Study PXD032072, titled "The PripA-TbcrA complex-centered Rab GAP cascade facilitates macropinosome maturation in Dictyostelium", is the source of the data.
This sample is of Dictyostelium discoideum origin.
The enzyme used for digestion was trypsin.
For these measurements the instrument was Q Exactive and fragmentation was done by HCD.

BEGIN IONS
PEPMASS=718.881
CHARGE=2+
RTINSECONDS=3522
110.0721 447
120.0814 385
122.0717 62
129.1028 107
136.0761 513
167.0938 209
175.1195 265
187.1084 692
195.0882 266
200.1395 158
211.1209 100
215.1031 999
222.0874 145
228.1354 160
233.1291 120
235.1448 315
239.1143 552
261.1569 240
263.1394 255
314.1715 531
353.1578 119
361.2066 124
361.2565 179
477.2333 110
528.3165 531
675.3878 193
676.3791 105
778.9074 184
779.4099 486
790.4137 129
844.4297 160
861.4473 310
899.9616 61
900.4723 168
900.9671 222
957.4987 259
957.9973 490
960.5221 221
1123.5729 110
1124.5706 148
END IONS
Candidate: DVVYVADFPGINK (0.99)
Monoisotopic mass: 1435.7347 Da
Share of listed intensity explained: 58%
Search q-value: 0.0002
Source protein: Glutathione S-transferase domain-containing protein (DDB_G0276899, Q86JB5)
Species: Dictyostelium discoideum
Stretches of unproven order: D1-V2, P9-I11, N12-K13
Explained peaks:
- 120.0814: Imm-F
- 129.1028: y1-H2O
- 136.0761: Imm-Y
- 187.1084: a2
- 200.1395: internal IN-CO
- 215.1031: b2
- 228.1354: internal IN
- 235.1448: internal VY-CO
- 261.1569: y2
- 263.1394: internal VY
- 314.1715: b3
- 477.2333: b4
- 528.3165: y5
- 675.3878: y6
- 790.4137: y7
- 844.4297: y8-NH3
- 861.4473: y8
- 960.5221: y9
- 1123.5729: y10
- 1124.5706: y10 iso1